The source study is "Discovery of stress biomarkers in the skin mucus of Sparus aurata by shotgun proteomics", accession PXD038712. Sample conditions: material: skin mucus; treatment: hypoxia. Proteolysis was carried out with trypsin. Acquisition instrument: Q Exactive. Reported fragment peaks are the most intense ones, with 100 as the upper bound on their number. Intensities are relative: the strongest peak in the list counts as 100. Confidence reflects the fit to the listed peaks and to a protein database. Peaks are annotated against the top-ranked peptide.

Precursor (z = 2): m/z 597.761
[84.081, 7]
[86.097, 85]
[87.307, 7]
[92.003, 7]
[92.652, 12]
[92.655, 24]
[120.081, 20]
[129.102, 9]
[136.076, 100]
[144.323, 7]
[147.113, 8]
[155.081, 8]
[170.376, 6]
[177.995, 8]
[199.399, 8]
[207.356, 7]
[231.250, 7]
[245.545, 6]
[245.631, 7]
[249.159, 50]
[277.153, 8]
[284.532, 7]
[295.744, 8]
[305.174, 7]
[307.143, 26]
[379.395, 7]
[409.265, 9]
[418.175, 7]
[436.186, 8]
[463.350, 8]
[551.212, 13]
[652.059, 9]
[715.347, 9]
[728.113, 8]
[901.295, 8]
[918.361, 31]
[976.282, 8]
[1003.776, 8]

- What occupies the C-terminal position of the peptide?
  K (lysine).

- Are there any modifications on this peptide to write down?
  Yes - carbamidomethylation on C8.

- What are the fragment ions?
  Y immonium 136.076
L/I immonium 86.097
a2+ 249.159
y7+ 918.361
y2+ 307.143
F immonium 120.081
y4+ 551.212
y1-H2O+ 129.102
y1+ 147.113
y3+ 436.186
b2+ 277.153
y3-H2O+ 418.175
K-NH3 immonium 84.081

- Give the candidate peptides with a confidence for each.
  1. IYGFYDEC(+57.02)K (confident)

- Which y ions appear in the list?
  y1, y2, y3, y4 and y7.

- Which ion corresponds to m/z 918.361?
  The peak at m/z 918.361 is the ion y7+, which here means the last 7 residues (GFYDECK), charge 1+.

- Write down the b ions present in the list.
  b2.

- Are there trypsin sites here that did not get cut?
  It has none.